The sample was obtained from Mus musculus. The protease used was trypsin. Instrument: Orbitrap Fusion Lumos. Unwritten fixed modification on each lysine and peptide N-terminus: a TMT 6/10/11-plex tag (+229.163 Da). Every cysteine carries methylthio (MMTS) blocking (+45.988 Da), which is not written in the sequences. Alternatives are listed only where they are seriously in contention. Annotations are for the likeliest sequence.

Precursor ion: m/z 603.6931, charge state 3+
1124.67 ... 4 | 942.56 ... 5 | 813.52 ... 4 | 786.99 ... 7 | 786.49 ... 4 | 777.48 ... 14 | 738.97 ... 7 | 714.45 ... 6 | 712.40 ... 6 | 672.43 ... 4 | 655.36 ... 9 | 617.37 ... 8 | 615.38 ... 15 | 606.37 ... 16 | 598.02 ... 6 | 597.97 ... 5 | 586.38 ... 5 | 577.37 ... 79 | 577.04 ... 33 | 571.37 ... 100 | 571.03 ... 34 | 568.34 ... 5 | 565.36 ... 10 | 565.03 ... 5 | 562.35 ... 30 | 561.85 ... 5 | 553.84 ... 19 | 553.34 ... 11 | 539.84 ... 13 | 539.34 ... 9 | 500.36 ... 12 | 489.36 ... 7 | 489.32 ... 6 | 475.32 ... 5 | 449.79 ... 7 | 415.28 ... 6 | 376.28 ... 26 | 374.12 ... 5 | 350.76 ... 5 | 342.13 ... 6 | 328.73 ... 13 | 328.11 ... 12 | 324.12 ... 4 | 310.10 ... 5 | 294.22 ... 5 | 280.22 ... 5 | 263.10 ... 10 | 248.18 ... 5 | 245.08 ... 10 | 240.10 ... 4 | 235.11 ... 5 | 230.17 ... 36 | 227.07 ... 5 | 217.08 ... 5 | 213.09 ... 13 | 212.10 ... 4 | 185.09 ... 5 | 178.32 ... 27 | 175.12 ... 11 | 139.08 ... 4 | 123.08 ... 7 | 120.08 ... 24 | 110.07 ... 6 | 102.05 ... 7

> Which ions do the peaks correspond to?
imm. E 102.05 | y1+ 175.12 | tag ion 230.17 | b1++ 294.22 | b2-H3PO4++ 328.73 | b4-H3PO4++ 449.79 | y4+ 500.36 | precursor-H3PO4+++ 571.03 | b7-H3PO4++ 606.37 | y5+ 615.38 | b7++ 655.36 | y6+ 714.45 | y7+ 813.52 | y8+ 942.56 | y10-H3PO4+ 1124.67

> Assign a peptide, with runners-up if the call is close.
KS[+79.9663]LEVVDLLVR, probability 99%

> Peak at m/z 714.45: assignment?
The peak at m/z 714.45 belongs to y6+, i.e. the last 6 residues (VDLLVR), charge 1+.